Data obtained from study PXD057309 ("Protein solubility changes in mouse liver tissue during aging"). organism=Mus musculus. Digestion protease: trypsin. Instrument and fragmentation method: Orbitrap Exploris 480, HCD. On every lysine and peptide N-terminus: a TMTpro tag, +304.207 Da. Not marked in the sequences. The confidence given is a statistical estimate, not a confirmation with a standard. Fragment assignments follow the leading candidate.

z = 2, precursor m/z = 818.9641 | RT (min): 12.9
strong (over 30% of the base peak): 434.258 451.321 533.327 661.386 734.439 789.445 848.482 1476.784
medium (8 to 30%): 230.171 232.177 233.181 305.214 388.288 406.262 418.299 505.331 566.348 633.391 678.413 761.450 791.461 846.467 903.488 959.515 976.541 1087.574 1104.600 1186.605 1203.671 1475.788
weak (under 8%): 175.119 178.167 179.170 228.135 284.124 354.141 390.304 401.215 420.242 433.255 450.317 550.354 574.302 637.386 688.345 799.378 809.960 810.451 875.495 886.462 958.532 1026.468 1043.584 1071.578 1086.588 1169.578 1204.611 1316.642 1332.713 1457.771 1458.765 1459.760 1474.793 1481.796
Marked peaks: 228.135 [internal VQ], 284.124 [internal PAD], 305.214 [tag ion], 406.262 [a1+], 434.258 [b1+], 451.321 [y1+], 505.331 [a2+], 533.327 [b2+], 566.348 [y2+], 633.391 [a3+], 637.386 [y3+], 661.386 [b3+], 734.439 [y4+], 761.450 [a4+], 789.445 [b4+], 791.461 [y5+], 809.960 [precursor-H2O++], 810.451 [precursor-NH3++], 846.467 [b5+], 848.482 [y6+], 875.495 [a6+], 886.462 [b6-NH3+], 903.488 [b6+], 958.532 [y7-H2O+], 959.515 [y7-NH3+], 976.541 [y7+], 1043.584 [a8+], 1071.578 [b8+], 1086.588 [y8-H2O+], 1087.574 [y8-NH3+], 1104.600 [y8+], 1169.578 [b9-NH3+], 1186.605 [b9+], 1203.671 [y9+]
Possible identities:
  EVQQGGPADK: 99%
Modified residues: only the fixed ones; Chemical formula: C58[13C]14H119N15[15N]4O23; Calculated mass: 1635.9077 Da; Precursor error: +3.6 ppm; Matched intensity: 75%; Species: Mus musculus; Observed mass: 1635.914 Da; Order not fixed by the main ion series: none